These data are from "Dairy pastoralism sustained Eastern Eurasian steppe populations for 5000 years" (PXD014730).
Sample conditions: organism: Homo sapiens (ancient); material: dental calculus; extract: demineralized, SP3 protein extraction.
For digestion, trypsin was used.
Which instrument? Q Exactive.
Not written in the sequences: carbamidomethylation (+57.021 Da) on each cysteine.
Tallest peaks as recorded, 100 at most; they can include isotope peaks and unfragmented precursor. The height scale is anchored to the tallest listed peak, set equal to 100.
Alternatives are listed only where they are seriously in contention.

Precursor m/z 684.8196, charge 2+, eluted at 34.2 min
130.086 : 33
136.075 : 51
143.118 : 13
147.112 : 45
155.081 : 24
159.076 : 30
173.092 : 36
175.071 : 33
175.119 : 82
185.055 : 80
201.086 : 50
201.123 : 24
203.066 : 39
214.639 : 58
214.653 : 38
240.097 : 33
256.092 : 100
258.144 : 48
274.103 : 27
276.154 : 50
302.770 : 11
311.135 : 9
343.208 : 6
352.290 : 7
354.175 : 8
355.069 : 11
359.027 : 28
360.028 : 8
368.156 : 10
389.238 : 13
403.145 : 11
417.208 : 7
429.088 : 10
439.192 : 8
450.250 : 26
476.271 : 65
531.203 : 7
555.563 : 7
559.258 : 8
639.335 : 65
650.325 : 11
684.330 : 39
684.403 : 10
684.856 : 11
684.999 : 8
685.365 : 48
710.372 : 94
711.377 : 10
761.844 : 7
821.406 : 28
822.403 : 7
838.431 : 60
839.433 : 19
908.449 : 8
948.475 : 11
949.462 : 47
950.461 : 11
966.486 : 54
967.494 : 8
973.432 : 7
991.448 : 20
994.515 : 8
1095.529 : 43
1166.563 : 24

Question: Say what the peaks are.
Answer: y1-NH3 = 130.086 | immonium Y = 136.075 | y1 = 147.112 | internal SA = 159.076 | internal AE-CO = 173.092 | a2 = 175.071 | b2-H2O = 185.055 | internal AE = 201.086 | internal SI = 201.123 | b2 = 203.066 | b3-H2O = 256.092 | y2-H2O = 258.144 | b3 = 274.103 | y2 = 276.154 | y3 = 389.238 | b4 = 403.145 | y4 = 476.271 | b5 = 531.203 | y5 = 639.335 | y6 = 710.372 | y6 isotope = 711.377 | y7-NH3 = 821.406 | y7-NH3 isotope = 822.403 | y7 = 838.431 | y7 isotope = 839.433 | y8-H2O = 948.475 | y8-NH3 = 949.462 | y8-NH3 isotope = 950.461 | y8 = 966.486 | y8 isotope = 967.494 | y9 = 1095.529 | y10 = 1166.563

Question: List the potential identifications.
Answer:
#1 N[+0.9840]SAEQQAYSIEK - secure, 98%

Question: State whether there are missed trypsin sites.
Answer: No, none.

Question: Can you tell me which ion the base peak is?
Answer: m/z 256.092 is due to b3-H2O, that is, the first 3 residues (NSA), charge 1+ after loss of water.

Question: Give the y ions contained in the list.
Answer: y1, y2, y3, y4, y5, y6, y7, y8, y9 and y10.

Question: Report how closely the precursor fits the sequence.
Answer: We calculate m/z 684.8175, so the error is +3.0 ppm.